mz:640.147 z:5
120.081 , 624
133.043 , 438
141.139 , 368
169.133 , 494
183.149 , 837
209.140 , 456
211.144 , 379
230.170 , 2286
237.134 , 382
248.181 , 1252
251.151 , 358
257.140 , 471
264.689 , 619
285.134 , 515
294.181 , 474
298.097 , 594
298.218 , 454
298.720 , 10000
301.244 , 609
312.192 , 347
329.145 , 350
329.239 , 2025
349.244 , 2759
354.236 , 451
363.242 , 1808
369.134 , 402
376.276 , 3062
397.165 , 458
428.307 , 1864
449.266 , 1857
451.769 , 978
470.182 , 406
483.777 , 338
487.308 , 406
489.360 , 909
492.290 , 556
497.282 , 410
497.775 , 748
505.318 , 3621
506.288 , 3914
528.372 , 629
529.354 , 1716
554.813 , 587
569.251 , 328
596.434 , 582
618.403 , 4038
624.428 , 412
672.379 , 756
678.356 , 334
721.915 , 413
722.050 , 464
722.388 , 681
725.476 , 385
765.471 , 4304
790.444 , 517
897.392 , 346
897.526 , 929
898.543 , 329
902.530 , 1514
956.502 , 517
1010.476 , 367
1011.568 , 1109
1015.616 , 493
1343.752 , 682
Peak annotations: 376.276: y1 | 505.318: y2 | 618.403: y3 | 765.471: y4 | 902.530: y5 | 451.769: y5++ | 1015.616: y6 | 1343.752: y9 | 672.379: y9++ | 721.915: y10++ | 790.444: y11++ | 956.502: y14++ | 329.239: b1 | 428.307: b2 | 487.308: y2-H2O | 624.428: b4-CH4SO | 725.476: b5-CH4SO | 897.526: b7-CH4SO | 1011.568: b8-CH4SO | 301.244: a1 | 294.181: internal PLT-H2O | 312.192: internal PLT | 329.145: internal AQE | 369.134: internal AC(cam)H | 397.165: internal C(cam)HV | 470.182: internal TAC(cam)H | 120.081: F immonium | 133.043: C(cam) immonium | 230.170: cleaved tag
Proposed peptide: (tmt)-VVM(ox)ITGDNPLTAC(cam)HVAQELHFIEK(tmt) (0.90)
Mods: a TMT 6/10/11-plex tag on the N-terminus, oxidation on M3, carbamidomethylation on C13 and a TMT 6/10/11-plex tag on K24
Molecular formula: C136[13C]8H232N34[15N]2O41S2
Matched intensity: 48%
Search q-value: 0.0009
Protein: Endoplasmic reticulum transmembrane helix translocase (ATP13A1, Q9HD20)
Order taken from the database: M3-L10, T11-C13, A16-E18

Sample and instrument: Sample organism: Homo sapiens. Conditions of this sample: material: lung tissue; clinical group: never-smoker lung adenocarcinoma without EGFR or ALK alteration; extract: tryptic peptides, high-pH reversed-phase fraction, global proteome; fraction: 6. The protease used was trypsin. MS/MS on Q Exactive, fragmentation by HCD.